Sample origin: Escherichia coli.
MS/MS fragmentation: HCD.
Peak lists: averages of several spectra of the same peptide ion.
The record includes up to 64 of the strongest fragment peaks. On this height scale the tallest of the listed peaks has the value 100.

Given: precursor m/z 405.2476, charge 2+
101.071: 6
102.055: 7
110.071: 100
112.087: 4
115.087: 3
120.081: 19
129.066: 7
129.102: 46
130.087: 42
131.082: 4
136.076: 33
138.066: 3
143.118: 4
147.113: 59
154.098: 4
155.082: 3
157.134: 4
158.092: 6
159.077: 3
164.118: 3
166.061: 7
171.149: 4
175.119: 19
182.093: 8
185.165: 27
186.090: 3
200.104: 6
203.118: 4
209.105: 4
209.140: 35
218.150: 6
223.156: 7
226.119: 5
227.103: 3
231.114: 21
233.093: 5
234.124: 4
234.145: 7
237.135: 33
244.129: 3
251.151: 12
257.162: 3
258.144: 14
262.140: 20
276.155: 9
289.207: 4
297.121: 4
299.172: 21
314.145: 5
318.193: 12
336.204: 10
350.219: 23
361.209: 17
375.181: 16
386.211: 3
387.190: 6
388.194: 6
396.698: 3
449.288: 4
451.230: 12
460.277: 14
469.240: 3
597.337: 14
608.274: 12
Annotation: 147.113: y1 +K, 262.140: y2 +D, 361.209: y3 +V, 460.277: y4 +V, 597.337: y5 +H, 299.172: y5++, 350.219: b3 +VIH, 449.288: b4 +V, 129.102: y1-H2O, 130.087: y1-NH3, 244.129: y2-H2O, 185.165: a2, 209.140: int HV-CO, 223.156: int IH-CO, 237.135: int HV, 251.151: int IH, 336.204: int HVV, 451.230: int HVVD, 110.071: Imm-H
Best candidate: VIHVVDK - firm
Mods: none; Bonds covered: 5 of 6; Species: Escherichia coli; Order not fixed by the main ion series: V1-I2